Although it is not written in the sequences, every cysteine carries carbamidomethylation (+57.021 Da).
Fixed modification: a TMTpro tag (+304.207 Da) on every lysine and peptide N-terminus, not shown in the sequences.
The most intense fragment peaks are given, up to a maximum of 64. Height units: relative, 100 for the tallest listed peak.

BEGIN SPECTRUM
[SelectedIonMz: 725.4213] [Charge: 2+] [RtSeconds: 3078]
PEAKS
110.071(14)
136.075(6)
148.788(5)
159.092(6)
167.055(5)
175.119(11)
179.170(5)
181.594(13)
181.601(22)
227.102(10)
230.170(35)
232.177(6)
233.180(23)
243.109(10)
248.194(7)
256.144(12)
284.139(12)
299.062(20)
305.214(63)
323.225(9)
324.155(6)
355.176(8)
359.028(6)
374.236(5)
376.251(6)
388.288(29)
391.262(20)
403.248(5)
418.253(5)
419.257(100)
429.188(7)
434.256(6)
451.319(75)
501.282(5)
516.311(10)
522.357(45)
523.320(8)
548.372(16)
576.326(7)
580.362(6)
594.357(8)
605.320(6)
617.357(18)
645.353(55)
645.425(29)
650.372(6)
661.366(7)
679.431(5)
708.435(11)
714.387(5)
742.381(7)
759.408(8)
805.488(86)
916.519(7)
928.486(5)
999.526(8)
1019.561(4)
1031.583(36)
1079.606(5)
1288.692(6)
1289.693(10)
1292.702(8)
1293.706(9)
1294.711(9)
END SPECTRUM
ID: NPEPWAK - 0.99
Elemental formula: C55[13C]14H106N12[15N]4O17; Calculated monoisotopic mass: 1448.8273 Da; Intensity explained: 59%; Bond coverage: 6 of 6; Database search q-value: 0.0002; From protein: Inhibitor of carbonic anhydrase (Inhca, Q9DBD0); Protein positions: 568-574; Taxon: Mus musculus
Peak labels: W immonium at 159.092, internal-PE at 227.102, internal-PW-CO at 256.144, internal-PW at 284.139, intact tag at 305.214, internal-PEP at 324.155, internal-PWA at 355.176, a1 at 391.262, y4^2 at 403.248, b1 at 419.257, y1 at 451.319, b2 at 516.311, y2 at 522.357, a3 at 617.357, b3 at 645.353, y3 at 708.435, y4 at 805.488, y5-H2O at 916.519, b5 at 928.486, b6 at 999.526, y6 at 1031.583

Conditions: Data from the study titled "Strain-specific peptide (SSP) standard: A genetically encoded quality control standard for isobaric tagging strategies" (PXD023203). The sample derives from Mus musculus. Conditions of this sample: material: liver; mixed channels: liver from 8 mouse strains (129S1/SvImJ, A/J, C57BL/6J, CAST/EiJ, NOD/ShiLtJ, NZO/HlLtJ, PWK/PhJ, WSB/EiJ). The proteins had been digested by trypsin. For these measurements the instrument was Orbitrap Eclipse and fragmentation was done by HCD.